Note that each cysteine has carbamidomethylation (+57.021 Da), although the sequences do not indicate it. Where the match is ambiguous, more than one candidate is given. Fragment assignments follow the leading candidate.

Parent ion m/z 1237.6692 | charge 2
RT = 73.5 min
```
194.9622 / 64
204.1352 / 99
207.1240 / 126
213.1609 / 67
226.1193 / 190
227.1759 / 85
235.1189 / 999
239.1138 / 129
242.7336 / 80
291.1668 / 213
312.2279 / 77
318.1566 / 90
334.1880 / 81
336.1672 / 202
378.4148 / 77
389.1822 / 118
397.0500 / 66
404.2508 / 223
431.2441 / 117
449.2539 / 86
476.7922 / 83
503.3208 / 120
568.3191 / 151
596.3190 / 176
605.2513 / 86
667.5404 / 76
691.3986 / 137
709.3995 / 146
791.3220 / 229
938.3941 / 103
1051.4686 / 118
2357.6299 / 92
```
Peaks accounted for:
m/z 204.1352: y2 +GK
m/z 291.1668: y3 +S
m/z 404.2508: y4 +L
m/z 503.3208: y5 +V
m/z 235.1189: b2 +PH
m/z 336.1672: b3 +T
m/z 449.2539: b4 +L
m/z 596.3190: b5 +F
m/z 709.3995: b6 +L
m/z 318.1566: b3-H2O
m/z 431.2441: b4-H2O
m/z 691.3986: b6-H2O
m/z 207.1240: a2
m/z 213.1609: int. LV
m/z 226.1193: int. PQ
m/z 227.1759: int. IL
m/z 239.1138: int. HT
m/z 312.2279: int. LVV
m/z 389.1822: int. PQY
Putative peptide: PHTLFLPQYTDADFILVVLSGK
Reliability: 0.45
Could also be: PHTIFLPQYTDADFILVVLSGK (0.45)

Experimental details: The proteins had been digested by trypsin. Tandem mass spectra were obtained by HCD.